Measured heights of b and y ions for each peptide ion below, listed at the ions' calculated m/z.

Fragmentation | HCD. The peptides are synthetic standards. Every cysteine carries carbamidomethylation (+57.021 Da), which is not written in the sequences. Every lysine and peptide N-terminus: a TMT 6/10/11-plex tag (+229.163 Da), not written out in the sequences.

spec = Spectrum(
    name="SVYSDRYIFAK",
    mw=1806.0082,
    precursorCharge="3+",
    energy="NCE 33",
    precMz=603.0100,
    msms=[
    (297.69,10,"y3 2+"),
    (317.20,60,"b1"),
    (376.28,1000,"y1"),
    (416.27,80,"b2"),
    (447.31,190,"y2"),
    (469.25,270,"b6 2+"),
    (513.82,770,"y6 2+"),
    (550.78,40,"b7 2+"),
    (571.33,10,"y7 2+"),
    (579.33,90,"b3"),
    (594.38,290,"y3"),
    (607.32,40,"b8 2+"),
    (614.85,20,"y8 2+"),
    (666.37,30,"b4"),
    (680.86,30,"b9 2+"),
    (696.38,40,"y9 2+"),
    (707.47,70,"y4"),
    (745.91,50,"y10 2+"),
    (781.39,140,"b5"),
    (870.53,80,"y5"),
    (1026.63,30,"y6")
]
)

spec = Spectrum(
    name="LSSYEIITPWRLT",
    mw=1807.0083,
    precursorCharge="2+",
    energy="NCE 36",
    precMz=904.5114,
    msms=[
    (343.25,880,"b1"),
    (389.25,90,"y3"),
    (430.29,390,"b2"),
    (517.32,330,"b3"),
    (672.38,440,"y5"),
    (680.38,250,"b4"),
    (773.43,240,"y6"),
    (809.42,1000,"b5"),
    (886.51,250,"y7"),
    (922.51,730,"b6"),
    (999.60,260,"y8"),
    (1035.59,450,"b7"),
    (1128.64,140,"y9"),
    (1136.64,270,"b8"),
    (1378.74,120,"y11"),
    (1465.77,350,"y12")
]
)

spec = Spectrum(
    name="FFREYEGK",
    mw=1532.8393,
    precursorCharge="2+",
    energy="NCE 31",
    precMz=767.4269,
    msms=[
    (376.28,200,"y1"),
    (377.24,130,"b1"),
    (433.30,1000,"y2"),
    (505.78,80,"y6 2+"),
    (524.31,90,"b2"),
    (551.28,80,"b6 2+"),
    (562.34,110,"y3"),
    (579.31,110,"y7 2+"),
    (680.41,240,"b3"),
    (725.40,380,"y4"),
    (809.45,210,"b4"),
    (854.45,350,"y5"),
    (972.51,70,"b5"),
    (1010.55,50,"y6"),
    (1101.56,740,"b6"),
    (1157.62,110,"y7"),
    (1158.58,160,"b7")
]
)

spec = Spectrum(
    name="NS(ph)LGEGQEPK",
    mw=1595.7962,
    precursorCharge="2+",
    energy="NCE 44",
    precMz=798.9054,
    msms=[
    (344.21,420,"b1"),
    (376.28,220,"y1"),
    (473.33,1000,"y2"),
    (602.37,70,"y3"),
    (787.45,100,"y5"),
    (916.49,30,"y6"),
    (973.52,50,"y7")
]
)

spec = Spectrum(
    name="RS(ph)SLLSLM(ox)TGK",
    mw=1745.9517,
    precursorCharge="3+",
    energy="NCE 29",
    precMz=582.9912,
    msms=[
    (193.64,20,"b1 2+"),
    (267.68,50,"y3 2+"),
    (277.14,150,"b2 2+"),
    (320.65,60,"b3 2+"),
    (341.19,140,"y4 2+"),
    (376.28,140,"y1"),
    (377.20,370,"b4 2+"),
    (386.27,10,"b1"),
    (397.74,70,"y5 2+"),
    (433.30,600,"y2"),
    (433.74,800,"b5 2+"),
    (441.25,30,"y6 2+"),
    (477.25,220,"b6 2+"),
    (497.79,30,"y7 2+"),
    (533.80,250,"b7 2+"),
    (534.34,1000,"y3"),
    (554.34,20,"y8 2+"),
    (597.85,20,"y9 2+"),
    (607.31,470,"b8 2+"),
    (657.84,40,"b9 2+"),
    (681.38,320,"y4"),
    (686.35,10,"b10 2+"),
    (753.39,30,"b4"),
    (794.46,80,"y5"),
    (866.47,60,"b5"),
    (881.50,190,"y6"),
    (994.58,30,"y7"),
    (1066.59,20,"b7"),
    (1194.70,20,"y9")
]
)

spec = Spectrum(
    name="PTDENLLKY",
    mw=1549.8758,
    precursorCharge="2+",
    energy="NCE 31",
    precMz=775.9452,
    msms=[
    (327.22,10,"b1"),
    (428.27,130,"b2"),
    (539.34,510,"y2"),
    (543.30,1000,"b3"),
    (652.42,290,"y3"),
    (672.34,210,"b4"),
    (685.41,970,"b8 2+"),
    (765.51,150,"y4"),
    (786.38,330,"b5"),
    (879.55,170,"y5"),
    (899.47,320,"b6"),
    (1008.59,420,"y6"),
    (1012.55,300,"b7"),
    (1123.62,110,"y7"),
    (1224.67,80,"y8")
]
)

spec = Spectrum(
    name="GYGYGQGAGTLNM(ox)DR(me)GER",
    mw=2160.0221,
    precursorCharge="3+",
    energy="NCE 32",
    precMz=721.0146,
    msms=[
    (175.12,270,"y1"),
    (266.15,1000,"y4 2+"),
    (287.19,50,"b1"),
    (304.16,20,"y2"),
    (323.67,50,"y5 2+"),
    (361.18,80,"y3"),
    (397.18,20,"y6 2+"),
    (450.26,60,"b2"),
    (454.21,10,"y7 2+"),
    (507.28,60,"b3"),
    (510.75,10,"y8 2+"),
    (531.30,30,"y4"),
    (589.78,10,"y10 2+"),
    (653.81,10,"y12 2+"),
    (670.34,140,"b4"),
    (727.36,90,"b5"),
    (746.35,20,"y14 2+"),
    (855.42,60,"b6"),
    (912.44,50,"b7"),
    (983.48,40,"b8"),
    (993.96,70,"b17 2+"),
    (1040.50,30,"b9"),
    (1141.55,30,"b10"),
    (1630.74,40,"b14")
]
)

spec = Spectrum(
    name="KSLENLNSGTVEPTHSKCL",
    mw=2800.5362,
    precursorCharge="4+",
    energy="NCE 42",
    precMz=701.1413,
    msms=[
    (292.13,60,"y2"),
    (294.22,50,"b1 2+"),
    (337.73,130,"b2 2+"),
    (394.28,140,"b3 2+"),
    (437.24,250,"y5 2+"),
    (458.80,440,"b4 2+"),
    (487.77,30,"y6 2+"),
    (515.82,1000,"b5 2+"),
    (536.29,100,"y7 2+"),
    (572.36,470,"b6 2+"),
    (587.43,80,"b1"),
    (629.38,520,"b7 2+"),
    (649.39,230,"y3"),
    (672.90,200,"b8 2+"),
    (674.46,40,"b2"),
    (701.41,340,"b9 2+"),
    (736.42,560,"y4"),
    (751.93,210,"b10 2+"),
    (787.54,20,"b3"),
    (801.47,40,"b11 2+"),
    (865.99,40,"b12 2+"),
    (873.48,160,"y5"),
    (916.59,50,"b4"),
    (974.53,60,"y6"),
    (1030.63,100,"b5"),
    (1071.58,140,"y7"),
    (1143.71,30,"b6"),
    (1200.62,10,"y8"),
    (1257.76,30,"b7")
]
)

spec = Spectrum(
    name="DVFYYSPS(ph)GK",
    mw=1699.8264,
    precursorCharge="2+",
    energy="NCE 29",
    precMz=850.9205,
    msms=[
    (345.20,920,"b1"),
    (376.28,780,"y1"),
    (433.30,960,"y2"),
    (444.27,910,"b2"),
    (591.33,930,"b3"),
    (754.40,1000,"b4"),
    (917.46,900,"b5"),
    (1004.49,980,"b6")
]
)

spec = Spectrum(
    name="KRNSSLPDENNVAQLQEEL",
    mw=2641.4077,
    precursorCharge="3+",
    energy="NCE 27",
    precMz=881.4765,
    msms=[
    (132.10,240,"y1"),
    (261.14,110,"y2"),
    (390.19,160,"y3"),
    (429.29,20,"b3 2+"),
    (472.81,20,"b4 2+"),
    (516.32,60,"b5 2+"),
    (518.25,220,"y4"),
    (572.86,460,"b6 2+"),
    (587.43,10,"b1"),
    (621.39,10,"b7 2+"),
    (631.33,130,"y5"),
    (678.90,510,"b8 2+"),
    (743.42,150,"b9 2+"),
    (759.39,50,"y6"),
    (800.45,130,"b10 2+"),
    (830.43,50,"y7"),
    (857.47,480,"b11 2+"),
    (907.00,630,"b12 2+"),
    (942.52,720,"b13 2+"),
    (1006.55,1000,"b14 2+"),
    (1063.09,520,"b15 2+"),
    (1127.12,310,"b16 2+"),
    (1144.72,30,"b6"),
    (1191.64,160,"b17 2+"),
    (1256.16,20,"b18 2+"),
    (1356.80,20,"b8")
]
)